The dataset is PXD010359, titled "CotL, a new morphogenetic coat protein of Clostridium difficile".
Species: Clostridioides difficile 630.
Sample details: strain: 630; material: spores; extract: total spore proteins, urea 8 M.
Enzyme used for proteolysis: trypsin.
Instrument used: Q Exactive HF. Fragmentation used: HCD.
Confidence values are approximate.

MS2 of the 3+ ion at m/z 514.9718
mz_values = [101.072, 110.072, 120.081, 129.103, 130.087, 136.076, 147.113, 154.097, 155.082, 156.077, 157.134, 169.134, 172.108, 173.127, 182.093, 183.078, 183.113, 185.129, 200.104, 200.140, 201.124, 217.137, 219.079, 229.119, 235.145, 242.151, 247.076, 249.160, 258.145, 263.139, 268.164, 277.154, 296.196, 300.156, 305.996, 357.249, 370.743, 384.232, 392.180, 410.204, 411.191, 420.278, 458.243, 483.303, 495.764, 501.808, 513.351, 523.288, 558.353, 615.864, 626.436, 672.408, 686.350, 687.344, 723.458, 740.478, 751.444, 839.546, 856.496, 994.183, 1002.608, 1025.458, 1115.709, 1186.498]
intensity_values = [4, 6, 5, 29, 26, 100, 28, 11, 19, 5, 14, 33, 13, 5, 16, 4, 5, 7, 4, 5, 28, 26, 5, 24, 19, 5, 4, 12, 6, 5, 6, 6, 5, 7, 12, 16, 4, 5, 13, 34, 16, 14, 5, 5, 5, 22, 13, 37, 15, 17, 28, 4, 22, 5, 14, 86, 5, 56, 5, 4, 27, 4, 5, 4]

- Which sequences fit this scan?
  * QALDLYVNLRPIK	confident, 99%

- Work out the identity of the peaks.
  147.113 y1; 357.249 y3; 513.351 y4; 626.436 y5; 740.478 y6; 370.743 y6^2+; 839.546 y7; 420.278 y7^2+; 1002.608 y8; 501.808 y8^2+; 558.353 y9^2+; 615.864 y10^2+; 672.408 y11^2+; 200.104 b2; 129.103 y1-H2O; 130.087 y1-NH3; 723.458 y6-NH3; 182.093 b2-H2O; 183.078 b2-NH3; 410.204 b4-H2O; 411.191 b4-NH3; 523.288 b5-H2O; 686.350 b6-H2O; 687.344 b6-NH3; 101.072 a1; 172.108 a2; 157.134 internal AL-CO; 185.129 internal AL; 201.124 internal LD-CO; 229.119 internal LD; 235.145 internal YV-CO; 249.160 internal LY-CO; 263.139 internal YV; 277.154 internal LY; 300.156 internal ALD; 392.180 internal DLY; 483.303 internal VNLR; 136.076 immonium Y

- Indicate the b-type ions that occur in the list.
  b2.

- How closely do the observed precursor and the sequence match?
  m/z (calc) = 514.9716; error = +0.4 ppm.

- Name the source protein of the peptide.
  Isocitrate dehydrogenase NAD-dependent (icd, Q18A33), residues 86 to 98.